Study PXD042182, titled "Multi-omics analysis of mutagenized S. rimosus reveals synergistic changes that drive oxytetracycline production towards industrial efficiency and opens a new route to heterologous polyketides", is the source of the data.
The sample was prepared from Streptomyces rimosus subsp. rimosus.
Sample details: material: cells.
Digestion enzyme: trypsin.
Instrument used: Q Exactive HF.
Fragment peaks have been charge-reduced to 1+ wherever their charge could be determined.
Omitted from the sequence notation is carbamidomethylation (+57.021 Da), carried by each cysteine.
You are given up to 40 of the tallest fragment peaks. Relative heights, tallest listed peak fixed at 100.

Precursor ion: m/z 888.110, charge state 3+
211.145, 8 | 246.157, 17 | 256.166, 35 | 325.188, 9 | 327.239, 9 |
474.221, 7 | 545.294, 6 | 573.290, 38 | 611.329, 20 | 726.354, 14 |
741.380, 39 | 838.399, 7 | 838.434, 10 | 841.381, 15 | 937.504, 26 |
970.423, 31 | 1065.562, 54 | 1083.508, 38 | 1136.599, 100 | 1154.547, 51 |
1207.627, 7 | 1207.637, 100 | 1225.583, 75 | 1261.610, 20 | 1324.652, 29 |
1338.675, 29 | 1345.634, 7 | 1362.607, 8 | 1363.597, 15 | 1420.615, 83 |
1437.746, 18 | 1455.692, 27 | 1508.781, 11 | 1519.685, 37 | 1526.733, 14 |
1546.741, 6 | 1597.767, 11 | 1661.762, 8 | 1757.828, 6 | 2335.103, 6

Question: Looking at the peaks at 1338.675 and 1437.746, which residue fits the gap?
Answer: Difference 99.071, in line with valine (V) (residue mass 99.068).

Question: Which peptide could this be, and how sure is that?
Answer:
* HAGHAVPAPVQAAMVAALEDDAHVER (confidence 99%)

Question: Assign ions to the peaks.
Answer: 611.329 is y5, 726.354 is y6, 841.381 is y7, 970.423 is y8, 1083.508 is y9, 1154.547 is y10, 1225.583 is y11, 1324.652 is y12, 1455.692 is y13, 1526.733 is y14, 1597.767 is y15, 474.221 is b5, 573.290 is b6, 741.380 is b8, 838.434 is b9, 937.504 is b10, 1065.562 is b11, 1136.599 is b12, 1207.637 is b13, 1338.675 is b14, 1437.746 is b15, 1508.781 is b16, 545.294 is a6, 256.166 is int(AAL), 325.188 is int(PVQ)

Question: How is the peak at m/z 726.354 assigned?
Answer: Ion: y6. m/z: 726.354. Corresponds to the last 6 residues (DAHVER), charge 1+.

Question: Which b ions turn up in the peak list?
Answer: b5, b6, b8, b9, b10, b11, b12, b13, b14, b15 and b16.

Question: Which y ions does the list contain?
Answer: y5, y6, y7, y8, y9, y10, y11, y12, y13, y14 and y15.

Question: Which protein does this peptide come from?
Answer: LL-diaminopimelate aminotransferase (dapL1, A0ABY3YSN7), residues 247 to 272.